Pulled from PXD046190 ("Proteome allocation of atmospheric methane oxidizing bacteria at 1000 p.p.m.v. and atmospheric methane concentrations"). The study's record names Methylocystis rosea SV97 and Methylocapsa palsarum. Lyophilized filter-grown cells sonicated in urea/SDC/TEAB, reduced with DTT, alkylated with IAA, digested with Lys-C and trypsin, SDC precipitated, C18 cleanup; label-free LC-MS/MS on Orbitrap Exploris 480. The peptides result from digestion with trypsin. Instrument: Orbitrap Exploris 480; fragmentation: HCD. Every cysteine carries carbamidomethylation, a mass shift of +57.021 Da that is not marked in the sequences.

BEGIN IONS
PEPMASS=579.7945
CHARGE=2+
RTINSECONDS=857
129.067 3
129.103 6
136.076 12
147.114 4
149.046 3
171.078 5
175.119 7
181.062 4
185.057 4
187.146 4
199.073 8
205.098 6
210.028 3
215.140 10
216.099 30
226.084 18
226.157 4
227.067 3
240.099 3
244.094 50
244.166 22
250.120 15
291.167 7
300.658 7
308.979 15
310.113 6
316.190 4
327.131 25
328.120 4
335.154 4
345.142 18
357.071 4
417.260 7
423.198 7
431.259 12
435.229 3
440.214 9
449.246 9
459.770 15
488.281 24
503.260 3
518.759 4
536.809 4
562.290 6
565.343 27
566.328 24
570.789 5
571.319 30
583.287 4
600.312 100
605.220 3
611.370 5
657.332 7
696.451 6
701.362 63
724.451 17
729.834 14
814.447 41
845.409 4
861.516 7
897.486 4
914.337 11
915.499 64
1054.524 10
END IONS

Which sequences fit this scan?
NETLTPAQER (prob. 99%)

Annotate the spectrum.
175.12 y1, 187.15 int(TL-28), 215.14 int(TL), 216.10 a2, 226.08 b2-18, 227.07 b2-17, 244.09 b2, 300.66 y5^2, 316.19 int(TLT), 327.13 b3-18, 345.14 b3, 440.21 b4-18, 449.25 y8-18^2, 503.26 y4, 570.79 precursor-18^2, 583.29 y5-17, 600.31 y5, 701.36 y6, 814.45 y7, 897.49 y8-18, 915.50 y8

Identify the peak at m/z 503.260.
m/z 503.260, ion y4, the last 4 residues (AQER), charge 1+.

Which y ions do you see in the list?
y1, y4, y5, y6, y7 and y8.